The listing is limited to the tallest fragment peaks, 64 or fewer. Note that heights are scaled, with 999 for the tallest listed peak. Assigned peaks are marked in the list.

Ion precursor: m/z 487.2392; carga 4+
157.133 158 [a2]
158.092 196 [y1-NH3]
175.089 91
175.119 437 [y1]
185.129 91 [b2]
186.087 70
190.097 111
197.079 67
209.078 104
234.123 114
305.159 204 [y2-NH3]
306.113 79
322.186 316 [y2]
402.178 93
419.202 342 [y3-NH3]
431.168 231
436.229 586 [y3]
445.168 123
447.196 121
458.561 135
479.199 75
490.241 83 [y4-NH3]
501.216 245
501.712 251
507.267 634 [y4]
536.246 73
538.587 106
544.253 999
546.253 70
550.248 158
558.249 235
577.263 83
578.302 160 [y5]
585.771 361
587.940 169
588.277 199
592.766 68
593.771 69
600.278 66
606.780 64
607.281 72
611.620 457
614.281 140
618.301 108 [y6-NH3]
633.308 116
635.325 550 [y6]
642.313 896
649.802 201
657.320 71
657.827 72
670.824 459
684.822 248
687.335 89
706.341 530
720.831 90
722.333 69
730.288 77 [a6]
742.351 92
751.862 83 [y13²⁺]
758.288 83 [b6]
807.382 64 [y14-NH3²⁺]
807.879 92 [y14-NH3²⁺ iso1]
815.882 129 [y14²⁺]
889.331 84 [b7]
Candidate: LAMQEFMILPVGAANFR, carrying a calcium ion in place of two protons (+37.947 Da) at an undetermined site (strong)
Observed mass: 1944.928 Da

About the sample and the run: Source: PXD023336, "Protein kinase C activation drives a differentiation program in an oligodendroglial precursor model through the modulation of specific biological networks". Taxon: Homo sapiens. Sample conditions: strain: MO3.13 oligodendroglial cell line; material: cells; treatment: untreated control; medium: DMEM high glucose with 10% FBS. Enzyme: trypsin. The measurements used Q Exactive as the mass spectrometer and HCD for fragmentation.